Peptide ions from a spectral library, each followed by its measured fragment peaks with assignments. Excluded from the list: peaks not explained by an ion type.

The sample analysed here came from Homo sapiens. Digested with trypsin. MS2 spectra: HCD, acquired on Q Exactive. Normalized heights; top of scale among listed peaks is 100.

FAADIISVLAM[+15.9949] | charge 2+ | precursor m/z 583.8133
BEGIN PEAKS
m/z 166.054 (I 100) y1
m/z 173.093 (I 18) y2-CH4SO
m/z 185.129 (I 2) internal LA
m/z 187.109 (I 3) internal SV
m/z 191.119 (I 21) a2
m/z 201.124 (I 3) internal IS
m/z 219.082 (I 2) y2-H2O
m/z 219.114 (I 22) b2
m/z 227.177 (I 2) internal II
m/z 229.119 (I 2) internal DI
m/z 237.092 (I 76) y2
m/z 258.111 (I 4) internal AAD
m/z 282.184 (I 5) internal ISV-H2O
m/z 290.151 (I 5) b3
m/z 300.156 (I 4) internal ADI
m/z 300.194 (I 7) internal ISV
m/z 350.177 (I 21) y3
m/z 371.233 (I 5) internal SVLA
m/z 405.179 (I 19) b4
m/z 449.245 (I 3) y4
m/z 490.268 (I 9) a5
m/z 518.264 (I 14) b5
m/z 536.276 (I 4) y5
m/z 603.357 (I 2) a6
m/z 631.349 (I 5) b6
m/z 700.373 (I 6) b7-H2O
m/z 799.442 (I 5) b8-H2O
m/z 817.451 (I 3) b8
END PEAKS
Chance of being right: 99%